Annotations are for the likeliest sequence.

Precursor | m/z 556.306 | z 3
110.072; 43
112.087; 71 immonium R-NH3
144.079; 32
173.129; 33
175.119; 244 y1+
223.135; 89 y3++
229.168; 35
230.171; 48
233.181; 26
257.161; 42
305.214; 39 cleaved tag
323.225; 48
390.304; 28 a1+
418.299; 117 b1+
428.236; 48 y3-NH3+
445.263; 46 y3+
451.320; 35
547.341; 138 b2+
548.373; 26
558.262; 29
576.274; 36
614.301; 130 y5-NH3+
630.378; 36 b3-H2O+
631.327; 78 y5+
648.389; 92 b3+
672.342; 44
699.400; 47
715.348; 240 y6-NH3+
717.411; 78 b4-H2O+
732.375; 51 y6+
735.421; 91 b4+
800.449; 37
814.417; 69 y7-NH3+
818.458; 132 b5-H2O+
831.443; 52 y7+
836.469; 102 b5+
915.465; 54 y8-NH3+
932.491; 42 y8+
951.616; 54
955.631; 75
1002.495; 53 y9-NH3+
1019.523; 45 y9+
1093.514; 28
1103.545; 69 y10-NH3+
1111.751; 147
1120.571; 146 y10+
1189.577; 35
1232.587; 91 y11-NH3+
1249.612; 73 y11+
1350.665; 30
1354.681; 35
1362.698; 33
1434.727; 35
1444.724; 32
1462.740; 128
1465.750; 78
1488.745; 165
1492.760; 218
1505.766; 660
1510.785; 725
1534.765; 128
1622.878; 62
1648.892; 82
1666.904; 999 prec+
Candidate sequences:
1. (tmtpro)-IETSTVTGENRR, 0.99
PTMs: a TMTpro tag on the N-terminus
Elemental formula: C62[13C]7H120N20[15N]2O25
Monoisotopic mass: 1665.8971 Da
Bonds covered: 9 of 11
Protein match: Nidogen-2 (NID2, A0A9F2WB29)
Protein positions: 1257-1268
Observed mass: 1665.896 Da
Residues the ladder does not order: G8-E9, N10-R11

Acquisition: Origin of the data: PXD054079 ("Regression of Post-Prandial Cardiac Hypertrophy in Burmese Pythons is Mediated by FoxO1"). The sample is from Python bivittatus. Recorded for this sample: material: heart ventricle tissue; mixed: pooled feeding timepoints (TMT multiplex). Enzyme used for proteolysis: trypsin. Analysis was carried out on Q Exactive HF-X. Where isotope peaks gave a fragment's charge, it was converted to its singly charged m/z.